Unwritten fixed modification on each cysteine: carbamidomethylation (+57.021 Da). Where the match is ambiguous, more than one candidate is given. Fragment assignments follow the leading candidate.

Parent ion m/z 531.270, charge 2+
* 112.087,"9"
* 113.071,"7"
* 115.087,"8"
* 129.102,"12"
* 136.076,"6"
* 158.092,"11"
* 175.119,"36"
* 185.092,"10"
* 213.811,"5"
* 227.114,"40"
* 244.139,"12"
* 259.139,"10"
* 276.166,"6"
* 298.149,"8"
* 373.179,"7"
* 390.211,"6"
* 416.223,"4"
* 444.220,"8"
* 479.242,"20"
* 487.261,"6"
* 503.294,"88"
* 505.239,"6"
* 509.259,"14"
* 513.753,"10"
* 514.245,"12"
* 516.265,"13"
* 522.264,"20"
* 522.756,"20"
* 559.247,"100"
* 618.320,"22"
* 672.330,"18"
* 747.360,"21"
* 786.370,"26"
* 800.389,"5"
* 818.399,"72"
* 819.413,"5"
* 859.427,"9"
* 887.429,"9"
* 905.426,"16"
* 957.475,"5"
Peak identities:
175.119,y1
276.166,y2
390.211,y3
503.294,y4
618.320,y5
747.360,y6
818.399,y7
244.139,b2
444.220,b4
559.247,b5
672.330,b6
786.370,b7
887.429,b8
158.092,y1-NH3
259.139,y2-NH3
373.179,y3-NH3
800.389,y7-H2O
957.475,y8-NH3
479.242,y8-NH3^2
227.114,b2-NH3
298.149,b3-NH3
416.223,a4
859.427,a8
522.264,precursor-H2O^2
522.756,precursor-NH3^2
112.087,immonium R-NH3
Sequences that fit:
* SRAEDLNTR (prob. 99%)
Mods: none
Explained intensity: 82%
Protein: Transmembrane emp24 domain-containing protein 7 (Tmed7, D3YZZ5)
Location: 177-185
Protein's organism: Mus musculus
Precursor neutral mass: 1060.525 Da
Residues the ladder does not order: S1-R2

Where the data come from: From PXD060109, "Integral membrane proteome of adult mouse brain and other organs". Organism of origin: Mus musculus. Sample conditions: genotype: wild type; material: kidney; extract: integral membrane fraction (carbonate-extracted); time: adult. Enzyme: trypsin.